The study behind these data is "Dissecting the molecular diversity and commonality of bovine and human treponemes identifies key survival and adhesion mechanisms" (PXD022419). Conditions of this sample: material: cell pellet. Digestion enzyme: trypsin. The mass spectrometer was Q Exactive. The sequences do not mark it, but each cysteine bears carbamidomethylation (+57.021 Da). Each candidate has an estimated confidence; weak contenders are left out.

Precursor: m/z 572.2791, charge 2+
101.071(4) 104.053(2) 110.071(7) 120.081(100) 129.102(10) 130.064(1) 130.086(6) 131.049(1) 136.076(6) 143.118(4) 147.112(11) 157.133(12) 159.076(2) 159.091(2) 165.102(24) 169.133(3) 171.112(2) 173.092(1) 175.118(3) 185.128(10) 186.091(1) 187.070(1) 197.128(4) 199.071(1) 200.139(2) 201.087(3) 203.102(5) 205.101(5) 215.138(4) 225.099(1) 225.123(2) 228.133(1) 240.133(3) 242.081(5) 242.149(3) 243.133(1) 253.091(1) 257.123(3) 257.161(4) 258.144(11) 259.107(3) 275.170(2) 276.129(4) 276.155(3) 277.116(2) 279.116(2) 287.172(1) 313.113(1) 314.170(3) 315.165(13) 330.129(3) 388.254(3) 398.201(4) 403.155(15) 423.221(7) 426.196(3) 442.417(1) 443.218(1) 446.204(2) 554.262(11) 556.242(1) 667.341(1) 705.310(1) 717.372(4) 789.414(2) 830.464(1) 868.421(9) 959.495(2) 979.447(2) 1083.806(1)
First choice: FQSNIMFEK
Reliability: 99%
Also possible: -
Calculated mass: 1142.5430 Da; Mass error: +0.5 ppm; Share of listed intensity explained: 54%; Backbone bonds with an ion: 6 of 8; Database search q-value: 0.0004; Precursor neutral mass: 1142.544 Da
Fragment matches: immonium Q (101.071); immonium M (104.053); immonium F (120.081); y1-H2O (129.102); y1-NH3 (130.086); y1 (147.112); int. NI-CO (200.139); int. NI (228.133); y2-H2O (258.144); b2-NH3 (259.107); b2 (276.129); y2 (276.155); int. FE (277.116); int. MF (279.116); int. SNI (315.165); y3 (423.221); y7-NH3++ (426.196); int. SNIM (446.204); y4 (554.262); y5 (667.341); y7 (868.421)
Probable second peptide in the scan: LAELEEALQK, charge 2, m/z 572.32; its peaks: b2 (185.128); y2 (275.170); b3 (314.170); y3 (388.254); y6 (717.372); y8 (959.495)